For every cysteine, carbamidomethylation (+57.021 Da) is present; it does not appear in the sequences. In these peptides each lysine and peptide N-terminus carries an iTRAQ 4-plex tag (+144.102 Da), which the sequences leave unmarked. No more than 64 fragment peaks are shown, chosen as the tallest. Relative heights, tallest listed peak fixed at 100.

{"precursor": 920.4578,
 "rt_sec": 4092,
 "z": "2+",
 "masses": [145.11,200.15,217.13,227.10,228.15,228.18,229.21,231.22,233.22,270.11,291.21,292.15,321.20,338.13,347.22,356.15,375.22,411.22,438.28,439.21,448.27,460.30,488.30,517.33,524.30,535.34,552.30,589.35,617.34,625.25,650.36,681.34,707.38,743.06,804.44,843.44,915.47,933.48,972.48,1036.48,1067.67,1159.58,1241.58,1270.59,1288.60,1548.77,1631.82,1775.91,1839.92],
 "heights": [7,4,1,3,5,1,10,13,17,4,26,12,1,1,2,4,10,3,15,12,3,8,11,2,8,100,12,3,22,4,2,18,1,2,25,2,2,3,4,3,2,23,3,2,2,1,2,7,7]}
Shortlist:
1. M[+15.9949]FIEPEEPGDPFK [near certain]
Matched intensity: 81%
Bond coverage: 11 of 12
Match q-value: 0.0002
Neutral mass: 1838.901 Da
Order not fixed by the main ion series: P5-E6
Fragment ions: y1 +K (291.21), y2 +F (438.28), y3 +P (535.34), y4 +D (650.36), y5 +G (707.38), y6 +P (804.44), y7 +E (933.48), y9 +PE (1159.58), y10 +E (1288.60), y12 +FI (1548.77), b1 +M[+15.9949] (292.15), b2 +F (439.21), b3 +I (552.30), b4 +E (681.34), b7 +PEE (1036.48), y3-H2O (517.33), y7-H2O (915.47), b2-CH4SO (375.22), b3-CH4SO (488.30), b4-CH4SO (617.34), b6-CH4SO (843.44), b7-CH4SO (972.48), b10-CH4SO (1241.58), a2 (411.22), a3 (524.30), parent (1839.92), int EP (227.10), int PGD (270.11), int EPE-H2O (338.13), int EPE (356.15), int PEEPGD (625.25), cleaved tag (145.11)

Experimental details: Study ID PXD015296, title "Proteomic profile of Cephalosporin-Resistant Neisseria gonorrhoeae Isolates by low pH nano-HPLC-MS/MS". In terms of species, the sample is from Neisseria gonorrhoeae. The sample: material: cells; medium: GC agar; time: 20 h growth; extract: whole-cell lysate, tryptic peptides; itraq channels: reference strain ATCC 49226 (114) and three cephalosporin-resistant clinical isolates (115, 116, 117). The digestion used trypsin. Recorded on Q Exactive.